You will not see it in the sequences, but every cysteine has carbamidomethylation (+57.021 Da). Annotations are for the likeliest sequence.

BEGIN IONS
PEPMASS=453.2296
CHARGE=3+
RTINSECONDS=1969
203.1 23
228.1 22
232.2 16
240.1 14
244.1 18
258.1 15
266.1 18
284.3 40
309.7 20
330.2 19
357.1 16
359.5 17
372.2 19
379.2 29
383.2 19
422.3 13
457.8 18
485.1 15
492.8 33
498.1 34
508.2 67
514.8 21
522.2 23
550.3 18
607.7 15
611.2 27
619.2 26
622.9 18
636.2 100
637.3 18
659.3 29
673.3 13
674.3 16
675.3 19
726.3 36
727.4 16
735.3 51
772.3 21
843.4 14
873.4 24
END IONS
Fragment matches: 228.1: b3, 266.1: y2-H2O, 284.3: y2, 357.1: b4, 383.2: y3, 485.1: b5, 498.1: y4, 611.2: y5, 622.9: y11^2+, 726.3: y6, 727.4: y6 iso1, 873.4: y7
Call: LGGEQFDIDVHK (prob. 0.99)
Modified residues: none | Calculated monoisotopic mass: 1356.6674 Da | Precursor mass error: -0.3 ppm | Backbone bonds with an ion: 9 of 11 | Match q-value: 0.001

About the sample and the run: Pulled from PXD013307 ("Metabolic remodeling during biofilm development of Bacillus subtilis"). The sample was obtained from Bacillus subtilis subsp. subtilis NCIB 3610 = ATCC 6051 = DSM 10. Sample conditions: strain: NCIB 3610; material: pellicle biofilm cells; time: 32 h. Proteins were subjected to digestion with trypsin. The technique used to fragment the peptides was HCD. Fragment m/z values are accurate only to about 0.5.